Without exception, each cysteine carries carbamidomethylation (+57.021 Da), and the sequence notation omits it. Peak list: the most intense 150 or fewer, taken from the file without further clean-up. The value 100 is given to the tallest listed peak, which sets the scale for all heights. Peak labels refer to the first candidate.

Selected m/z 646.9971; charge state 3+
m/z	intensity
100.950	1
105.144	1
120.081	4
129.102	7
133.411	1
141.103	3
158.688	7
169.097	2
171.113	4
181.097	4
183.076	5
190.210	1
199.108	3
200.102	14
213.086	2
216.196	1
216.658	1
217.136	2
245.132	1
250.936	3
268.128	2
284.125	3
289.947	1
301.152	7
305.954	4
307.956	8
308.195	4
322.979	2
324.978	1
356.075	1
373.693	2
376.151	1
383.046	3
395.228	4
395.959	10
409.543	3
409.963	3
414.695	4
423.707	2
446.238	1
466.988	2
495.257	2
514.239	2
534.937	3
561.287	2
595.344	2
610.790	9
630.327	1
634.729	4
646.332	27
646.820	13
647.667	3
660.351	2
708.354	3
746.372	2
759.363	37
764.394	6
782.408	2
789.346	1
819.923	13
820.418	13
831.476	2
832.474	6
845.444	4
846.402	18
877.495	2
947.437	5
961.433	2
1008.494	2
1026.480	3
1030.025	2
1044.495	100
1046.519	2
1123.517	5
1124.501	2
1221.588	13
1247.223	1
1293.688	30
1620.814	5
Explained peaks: y(10) at 1044.495, y(7) at 759.363, y(8) at 846.402, b(2) at 200.102, y(16)(2+) at 819.923, y(16)(2+)+i at 820.418, b(3) at 301.152, b(8)-18 at 764.394, y(9) at 947.437, y(16)-18 at 1620.814, b(2)-17 at 183.076, internal TP-18 at 181.097, internal TP-28 at 171.113, internal PPIS at 395.228, y(8)-18(2+) at 414.695, internal PPI at 308.195, y(10)-18 at 1026.480, b(3)-17 at 284.125, internal TP at 199.108, internal PPISSL at 595.344, y(10)-17(2+) at 514.239, b(9)-18 at 877.495, b(8) at 782.408, b(5) at 495.257, y(8)(2+) at 423.707
Proposed sequence: AQTPPISSLPTSPSDEVGR
Match probability: 90%
Alternatives: -
Modified residues: none
Theoretical neutral mass: 1937.9694 Da
Backbone bonds with an ion: 8 of 18
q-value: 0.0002
From protein: Probable E3 ubiquitin-protein ligase HERC1 (HERC1, Q15751)
Location: 2699-2717
Neutral mass: 1937.969 Da
Order not fixed by the main ion series: A1-Q2, I6-S8, P13-R19

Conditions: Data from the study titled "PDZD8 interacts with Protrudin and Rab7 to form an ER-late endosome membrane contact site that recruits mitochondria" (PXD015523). The sample under study is from Homo sapiens. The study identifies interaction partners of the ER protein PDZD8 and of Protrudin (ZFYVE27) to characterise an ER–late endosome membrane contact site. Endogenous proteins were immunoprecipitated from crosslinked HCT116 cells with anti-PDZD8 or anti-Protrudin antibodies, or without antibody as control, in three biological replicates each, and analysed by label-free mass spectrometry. Digested with trypsin. The instrument was Q Exactive Plus. The peak lists were processed by MaxQuant, which moves fragments of known charge to their 1+ m/z.